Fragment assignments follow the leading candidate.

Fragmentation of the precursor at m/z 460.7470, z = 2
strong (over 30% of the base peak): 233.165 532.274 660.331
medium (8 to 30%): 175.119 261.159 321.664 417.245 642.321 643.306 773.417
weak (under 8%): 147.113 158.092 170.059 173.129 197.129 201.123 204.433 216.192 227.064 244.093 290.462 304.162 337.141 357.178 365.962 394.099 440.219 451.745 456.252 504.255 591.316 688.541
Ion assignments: y1 175.119, y2 304.162, y3 417.245, y4 532.274, y5 660.331, y6 773.417, b2 261.159, y1-NH3 158.092, y5-H2O 642.321, y5-NH3 643.306, y5-H2O²⁺ 321.664, a2 233.165, precursor-H2O²⁺ 451.745, QD internal 244.093, LQD internal 357.178
Peptide: FLQDLER (tentative, 50%) / FIQDLER (tentative, 50%)
I/L variants: identical fragment masses.
Measured neutral mass: 919.479 Da

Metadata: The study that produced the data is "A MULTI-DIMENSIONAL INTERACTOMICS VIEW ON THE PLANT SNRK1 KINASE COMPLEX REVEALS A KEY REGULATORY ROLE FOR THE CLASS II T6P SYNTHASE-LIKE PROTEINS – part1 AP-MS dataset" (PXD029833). Derived from Arabidopsis thaliana. The protease here was trypsin.